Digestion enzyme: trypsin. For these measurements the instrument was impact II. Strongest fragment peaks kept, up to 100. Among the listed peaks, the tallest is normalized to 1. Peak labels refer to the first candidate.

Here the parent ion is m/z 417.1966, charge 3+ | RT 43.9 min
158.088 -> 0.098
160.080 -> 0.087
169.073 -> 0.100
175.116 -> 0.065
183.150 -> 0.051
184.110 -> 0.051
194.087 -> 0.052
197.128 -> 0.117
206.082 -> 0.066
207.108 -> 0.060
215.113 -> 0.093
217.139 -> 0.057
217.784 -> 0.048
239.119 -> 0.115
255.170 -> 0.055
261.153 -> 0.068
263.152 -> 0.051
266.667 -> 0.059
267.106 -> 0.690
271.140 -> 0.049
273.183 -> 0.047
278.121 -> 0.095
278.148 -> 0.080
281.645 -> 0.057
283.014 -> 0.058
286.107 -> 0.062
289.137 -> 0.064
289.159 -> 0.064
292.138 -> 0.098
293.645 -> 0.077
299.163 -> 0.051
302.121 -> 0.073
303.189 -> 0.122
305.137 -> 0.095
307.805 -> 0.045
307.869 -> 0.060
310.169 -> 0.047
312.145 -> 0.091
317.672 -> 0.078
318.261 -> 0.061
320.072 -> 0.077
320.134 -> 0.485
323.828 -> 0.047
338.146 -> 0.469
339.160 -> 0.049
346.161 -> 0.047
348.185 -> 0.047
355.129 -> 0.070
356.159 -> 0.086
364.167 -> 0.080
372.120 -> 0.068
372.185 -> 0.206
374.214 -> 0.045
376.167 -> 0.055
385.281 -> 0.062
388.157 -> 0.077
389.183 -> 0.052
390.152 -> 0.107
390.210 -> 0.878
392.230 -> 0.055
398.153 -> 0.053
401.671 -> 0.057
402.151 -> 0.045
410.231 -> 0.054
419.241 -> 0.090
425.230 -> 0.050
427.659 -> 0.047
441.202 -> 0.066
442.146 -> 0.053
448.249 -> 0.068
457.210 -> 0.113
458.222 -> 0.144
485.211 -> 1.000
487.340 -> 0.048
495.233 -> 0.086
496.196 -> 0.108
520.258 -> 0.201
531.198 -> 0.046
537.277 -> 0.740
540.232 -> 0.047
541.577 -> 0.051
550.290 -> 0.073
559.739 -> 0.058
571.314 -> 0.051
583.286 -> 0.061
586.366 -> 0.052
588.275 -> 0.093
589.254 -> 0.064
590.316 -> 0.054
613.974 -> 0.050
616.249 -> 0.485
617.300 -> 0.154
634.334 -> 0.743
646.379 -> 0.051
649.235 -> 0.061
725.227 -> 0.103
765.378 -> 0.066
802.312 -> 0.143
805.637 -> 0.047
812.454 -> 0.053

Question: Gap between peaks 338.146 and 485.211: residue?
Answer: With a residue mass of 147.068, phenylalanine (F) matches the gap of 147.065.

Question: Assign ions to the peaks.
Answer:
175.12  y1
390.21  y4
537.28  y5
634.33  y6
317.67  y6++
765.38  y7
267.11  b2
338.15  b3
485.21  b4
616.25  b5
215.11  y2-NH3
520.26  y5-NH3
617.30  y6-NH3
320.13  b3-H2O
239.12  a2
376.17  internal FMP

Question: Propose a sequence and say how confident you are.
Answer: HEAFMPFSAGR, probability 0.99

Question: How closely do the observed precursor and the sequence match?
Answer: Calculated m/z: 417.1976; error: -2.4 ppm.

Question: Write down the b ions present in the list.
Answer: b2, b3, b4 and b5.